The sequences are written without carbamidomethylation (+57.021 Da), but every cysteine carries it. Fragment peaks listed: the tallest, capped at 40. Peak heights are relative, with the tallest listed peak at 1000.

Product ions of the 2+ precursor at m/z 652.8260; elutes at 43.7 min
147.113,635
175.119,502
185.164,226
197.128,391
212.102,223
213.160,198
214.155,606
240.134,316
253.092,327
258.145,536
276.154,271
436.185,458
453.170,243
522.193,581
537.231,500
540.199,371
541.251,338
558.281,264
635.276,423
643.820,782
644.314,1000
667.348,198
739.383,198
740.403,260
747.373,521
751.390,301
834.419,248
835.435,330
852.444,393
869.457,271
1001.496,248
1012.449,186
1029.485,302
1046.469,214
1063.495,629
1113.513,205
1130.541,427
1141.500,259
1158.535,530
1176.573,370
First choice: QLCRPLTCEK (99%)
PTMs: only the fixed ones
Chemical formula: C53H93N17O17S2
Calculated monoisotopic mass: 1303.6377 Da
Mass error: -0.2 ppm
Bonds covered: 7 of 9
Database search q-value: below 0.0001
Species: Homo sapiens
Order not fixed by the main ion series: C3-R4, P5-L6
Ions assigned: 644.314: prec-NH3 2+; 643.820: prec-H2O 2+; 147.113: y1; 1063.495: y8; 214.155: a2; 258.145: y2-H2O; 1158.535: b9; 747.373: y6; 537.231: y4; 436.185: y3; 1130.541: a9; 852.444: b7-NH3; 1176.573: y9; 541.251: b4-NH3; 1029.485: b8; 751.390: b6-NH3; 276.154: y2; 869.457: b7; 558.281: b4; 1141.500: b9-NH3; 1001.496: a8; 1046.469: y8-NH3; 1012.449: b8-NH3

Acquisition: The sample is from Homo sapiens. Conditions of this sample: material: primary meningeal cells; extract: tryptic digest, total proteome. Proteolysis: trypsin. Instrument used: Q Exactive HF.